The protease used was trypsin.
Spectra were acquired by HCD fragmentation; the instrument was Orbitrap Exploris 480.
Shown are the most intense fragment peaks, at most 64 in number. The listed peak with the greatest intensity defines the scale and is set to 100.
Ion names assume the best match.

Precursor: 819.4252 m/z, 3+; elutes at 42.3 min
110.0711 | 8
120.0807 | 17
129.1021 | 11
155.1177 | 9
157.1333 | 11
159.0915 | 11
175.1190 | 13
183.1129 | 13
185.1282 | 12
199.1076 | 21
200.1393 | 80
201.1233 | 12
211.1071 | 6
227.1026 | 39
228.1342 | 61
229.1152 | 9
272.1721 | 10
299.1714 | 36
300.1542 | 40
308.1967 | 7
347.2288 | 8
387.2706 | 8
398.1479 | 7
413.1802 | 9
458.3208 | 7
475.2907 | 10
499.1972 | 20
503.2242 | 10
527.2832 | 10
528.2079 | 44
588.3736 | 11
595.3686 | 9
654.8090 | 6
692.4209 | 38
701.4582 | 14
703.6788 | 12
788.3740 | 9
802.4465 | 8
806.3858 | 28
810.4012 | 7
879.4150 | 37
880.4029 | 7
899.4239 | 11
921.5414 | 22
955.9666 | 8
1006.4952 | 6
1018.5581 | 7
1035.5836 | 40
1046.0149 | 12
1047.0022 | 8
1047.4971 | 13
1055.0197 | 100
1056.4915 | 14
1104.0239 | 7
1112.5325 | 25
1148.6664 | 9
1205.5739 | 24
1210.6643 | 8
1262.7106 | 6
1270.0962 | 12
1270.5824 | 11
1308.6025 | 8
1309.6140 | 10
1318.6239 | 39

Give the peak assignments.
y3 +SLK: 347.2288
y4 +Q: 475.2907
y5 +I: 588.3736
y6 +L: 701.4582
y8 +GY: 921.5414
y9 +N: 1035.5836
y10 +I: 1148.6664
y11 +N: 1262.7106
b3 +MEH: 398.1479
b4 +T: 499.1972
b7 +PPL: 806.3858
b10 +PSG: 1047.4971
b12 +FN: 1308.6025
b12²⁺: 654.8090
y1-H2O: 129.1021
y9-NH3: 1018.5581
b7-H2O: 788.3740
b19-NH3²⁺: 1047.0022
int(PPL): 308.1967
int(PSGFN): 503.2242
imm(H): 110.0711
imm(F): 120.0807
b12+i: 1309.6140

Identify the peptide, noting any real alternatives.
MEHTPPLPSGFNINGYLIQSLK - 0.99